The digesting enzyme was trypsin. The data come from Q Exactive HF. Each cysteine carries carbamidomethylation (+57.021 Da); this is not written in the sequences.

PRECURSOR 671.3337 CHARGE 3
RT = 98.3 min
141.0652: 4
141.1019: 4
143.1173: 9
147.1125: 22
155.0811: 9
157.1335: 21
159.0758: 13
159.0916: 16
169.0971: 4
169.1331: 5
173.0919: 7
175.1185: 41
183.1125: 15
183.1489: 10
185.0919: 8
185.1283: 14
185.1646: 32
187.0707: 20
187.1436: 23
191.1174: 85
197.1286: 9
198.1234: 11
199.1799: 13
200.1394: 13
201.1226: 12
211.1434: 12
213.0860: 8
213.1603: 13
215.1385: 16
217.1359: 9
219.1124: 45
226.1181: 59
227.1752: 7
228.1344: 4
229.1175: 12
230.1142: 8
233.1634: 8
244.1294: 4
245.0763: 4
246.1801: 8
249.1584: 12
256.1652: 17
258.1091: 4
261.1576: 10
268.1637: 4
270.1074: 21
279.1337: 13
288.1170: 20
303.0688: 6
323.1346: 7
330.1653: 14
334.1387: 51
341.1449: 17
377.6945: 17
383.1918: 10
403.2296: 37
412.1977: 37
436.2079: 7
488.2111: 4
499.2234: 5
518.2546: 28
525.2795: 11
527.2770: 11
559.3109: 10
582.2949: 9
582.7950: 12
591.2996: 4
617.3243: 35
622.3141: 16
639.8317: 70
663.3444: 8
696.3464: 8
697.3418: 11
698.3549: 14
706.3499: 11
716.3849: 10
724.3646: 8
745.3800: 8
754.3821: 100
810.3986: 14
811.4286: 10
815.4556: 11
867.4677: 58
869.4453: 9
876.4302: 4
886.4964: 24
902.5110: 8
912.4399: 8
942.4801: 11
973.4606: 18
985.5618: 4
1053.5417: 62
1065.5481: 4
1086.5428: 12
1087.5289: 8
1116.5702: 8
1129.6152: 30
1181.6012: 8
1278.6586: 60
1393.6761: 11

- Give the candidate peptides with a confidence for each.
  FADATLDPQWIHVDVER (confidence 0.99)

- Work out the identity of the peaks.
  {"internal-AT-H2O": 155.0811, "internal-AD-CO": 159.0758, "imm(W)": 159.0916, "internal-AT": 173.0919, "y1": 175.1185, "internal-DP-CO": 185.0919, "internal-AD": 187.0707, "internal-TL-CO": 187.1436, "a2": 191.1174, "internal-TL-H2O": 197.1286, "internal-PQ-CO": 198.1234, "internal-LD-CO": 201.1226, "internal-DP": 213.0860, "internal-TL": 215.1385, "b2": 219.1124, "internal-PQ": 226.1181, "internal-LD": 229.1175, "internal-ADA": 258.1091, "internal-DAT-H2O": 270.1074, "internal-DAT": 288.1170, "internal-TLD": 330.1653, "b3": 334.1387, "internal-DPQ": 341.1449, "y6(2+)": 377.6945, "y3": 403.2296, "internal-PQW": 412.1977, "b5-H2O": 488.2111, "y4": 518.2546, "internal-PQWI": 525.2795, "y8(2+)": 527.2770, "y9-H2O(2+)": 582.2949, "y9-NH3(2+)": 582.7950, "y9(2+)": 591.2996, "y5": 617.3243, "y10(2+)": 639.8317, "y11(2+)": 697.3418, "y12-NH3(2+)": 745.3800, "y6": 754.3821, "y7": 867.4677, "y8": 1053.5417, "y9": 1181.6012, "y10": 1278.6586, "y11": 1393.6761}

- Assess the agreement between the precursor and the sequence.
  Referenced to the computed m/z of 671.3339, the error is -0.3 ppm.

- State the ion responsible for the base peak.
  m/z 754.3821 is identified as y6, representing the last 6 residues (HVDVER), charge 1+.

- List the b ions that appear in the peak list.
  b2 and b3.

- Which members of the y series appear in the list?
  y1, y3, y4, y5, y6, y7, y8, y9, y10 and y11.